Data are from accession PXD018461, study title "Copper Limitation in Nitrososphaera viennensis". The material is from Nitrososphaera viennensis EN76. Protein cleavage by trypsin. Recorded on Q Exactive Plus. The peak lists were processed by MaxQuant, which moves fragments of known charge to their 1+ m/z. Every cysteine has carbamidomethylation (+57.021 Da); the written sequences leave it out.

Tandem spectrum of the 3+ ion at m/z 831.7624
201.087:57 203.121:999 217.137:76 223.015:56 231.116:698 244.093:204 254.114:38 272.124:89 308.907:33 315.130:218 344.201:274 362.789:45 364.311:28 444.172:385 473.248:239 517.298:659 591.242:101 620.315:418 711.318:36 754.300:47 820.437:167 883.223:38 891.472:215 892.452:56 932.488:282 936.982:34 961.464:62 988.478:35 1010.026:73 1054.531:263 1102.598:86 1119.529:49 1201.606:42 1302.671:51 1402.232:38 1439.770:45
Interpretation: MVLMFSTMLHSIAVGNMLPSSVK [90%]
Elemental formula: C110H185N27O30S4; Calculated mass: 2492.2664 Da; Share of listed intensity explained: 52%; Cleavages seen: 7 of 22; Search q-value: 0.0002; Precursor neutral mass: 2492.265 Da
Peak annotations: a2 at 203.121; b2 at 231.116; int. PSS-18 at 254.114; int. PSS at 272.124; b3 at 344.201; y5 at 517.298; y9 at 932.488; y19(2+) at 1010.026; y11 at 1102.598; y14 at 1439.770